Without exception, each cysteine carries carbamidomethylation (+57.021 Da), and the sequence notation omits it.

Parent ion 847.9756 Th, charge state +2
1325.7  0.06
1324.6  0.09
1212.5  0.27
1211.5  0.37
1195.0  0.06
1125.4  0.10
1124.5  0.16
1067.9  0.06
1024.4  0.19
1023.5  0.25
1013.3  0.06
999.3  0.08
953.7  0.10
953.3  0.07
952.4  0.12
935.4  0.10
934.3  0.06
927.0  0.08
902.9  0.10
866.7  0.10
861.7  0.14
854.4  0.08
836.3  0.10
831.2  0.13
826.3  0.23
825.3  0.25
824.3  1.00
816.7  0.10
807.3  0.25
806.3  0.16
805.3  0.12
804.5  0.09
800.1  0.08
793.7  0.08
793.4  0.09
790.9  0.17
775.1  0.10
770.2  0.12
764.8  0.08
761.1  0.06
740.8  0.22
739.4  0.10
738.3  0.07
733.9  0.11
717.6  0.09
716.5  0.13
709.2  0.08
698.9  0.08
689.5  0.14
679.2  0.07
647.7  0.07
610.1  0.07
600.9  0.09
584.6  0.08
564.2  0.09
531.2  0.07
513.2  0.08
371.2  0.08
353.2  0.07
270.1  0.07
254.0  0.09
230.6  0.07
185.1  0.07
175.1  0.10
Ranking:
#1 VLGTISTAQPPVNLER (0.99)
Mass error: +0.2 ppm | Matched intensity: 51% | Backbone bonds with an ion: 9 of 15 | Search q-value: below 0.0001 | Precursor neutral mass: 1693.937 Da
Fragment ions: 175.1 is y_1+ | 531.2 is y_4+ | 824.3 is y_7+ | 952.4 is y_8+ | 1023.5 is y_9+ | 1124.5 is y_10+ | 1211.5 is y_11+ | 1324.6 is y_12+ | 270.1 is b_3+ | 371.2 is b_4+ | 513.2 is y_4-H2O+ | 806.3 is y_7-H2O+ | 807.3 is y_7-NH3+ | 934.3 is y_8-H2O+ | 935.4 is y_8-NH3+ | 353.2 is b_4-H2O+ | 854.4 is b_9-NH3+ | 185.1 is a_2+ | 825.3 is y_7+ 13C | 953.3 is y_8+ 13C | 1024.4 is y_9+ 13C | 1125.4 is y_10+ 13C | 1212.5 is y_11+ 13C | 1325.7 is y_12+ 13C

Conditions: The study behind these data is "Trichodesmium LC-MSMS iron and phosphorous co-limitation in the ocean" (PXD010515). This sample is of Trichodesmium erythraeum IMS101 origin. Sample conditions: strain: IMS101. Protease: trypsin. Instrument | Orbitrap Fusion. Fragment masses are of low resolution, good to about 0.5 m/z.